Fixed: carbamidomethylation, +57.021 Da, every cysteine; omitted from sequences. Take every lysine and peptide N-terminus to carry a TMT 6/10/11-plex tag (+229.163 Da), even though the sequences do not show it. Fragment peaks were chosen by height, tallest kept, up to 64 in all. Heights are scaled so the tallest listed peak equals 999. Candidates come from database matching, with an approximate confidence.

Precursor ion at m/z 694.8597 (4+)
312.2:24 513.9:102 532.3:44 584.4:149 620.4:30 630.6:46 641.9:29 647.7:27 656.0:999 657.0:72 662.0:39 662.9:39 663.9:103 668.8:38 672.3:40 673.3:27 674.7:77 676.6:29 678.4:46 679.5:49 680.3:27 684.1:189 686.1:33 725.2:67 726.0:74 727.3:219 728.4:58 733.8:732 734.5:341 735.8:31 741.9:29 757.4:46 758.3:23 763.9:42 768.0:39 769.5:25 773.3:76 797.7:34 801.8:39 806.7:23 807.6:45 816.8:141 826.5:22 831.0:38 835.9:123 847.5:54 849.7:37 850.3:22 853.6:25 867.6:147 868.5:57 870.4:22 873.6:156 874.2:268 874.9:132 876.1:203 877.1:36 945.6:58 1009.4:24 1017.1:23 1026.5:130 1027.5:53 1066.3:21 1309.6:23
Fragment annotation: 1026.5 (y10); 656.0 (y13^2 +AGR); 741.9 (y15^2 +GD); 847.5 (y17^2 +PN); 532.3 (b4); 757.4 (b7 +PAG); 870.4 (b8 +I); 733.8 (b14^2); 769.5 (b15^2 +A); 816.8 (b24^3); 835.9 (b25^3 +G); 312.2 (y3-NH3); 513.9 (b9^2 or y10^2); 584.4 (y18^3 or b17^3); 876.1 (y18^2 or b17^2); 758.3 (b7 isotope); 1027.5 (y10 isotope)
Candidates, best first:
  GSTGPAGIRGPNGDAGRPGEPGLM(ox)GPR (highly likely)
  GSTGPAGIRGPNGDAGRP(ox)GEPGLMGPR (less likely)
The site of the modification is ambiguous.
Elemental formula: C112[13C]4H191N38[15N]O38S
Calculated monoisotopic mass: 2775.4037 Da
Precursor mass error: +2.1 ppm
Explained intensity: 48%
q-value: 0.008
From protein: Collagen alpha-2(I) chain (Col1a2, Q01149)
Location: 430-456
Species: Mus musculus
Precursor neutral mass: 2775.410 Da
Stretches of unproven order: G1-G4, P5-G7, R9-G10, P11-N12, G13-D14, G16-R17, P18-M24, P26-R27

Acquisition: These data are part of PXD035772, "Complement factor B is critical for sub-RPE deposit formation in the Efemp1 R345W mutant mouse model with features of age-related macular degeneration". This sample is of Mus musculus origin. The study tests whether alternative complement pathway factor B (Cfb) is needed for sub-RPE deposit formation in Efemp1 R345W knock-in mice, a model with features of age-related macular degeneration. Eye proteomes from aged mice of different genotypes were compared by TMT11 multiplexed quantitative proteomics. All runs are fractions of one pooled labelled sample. The enzyme used for digestion was trypsin. The measurements used Orbitrap Fusion Lumos as the mass spectrometer and CID for fragmentation. Low-resolution MS/MS; allow 0.5 m/z on fragment masses.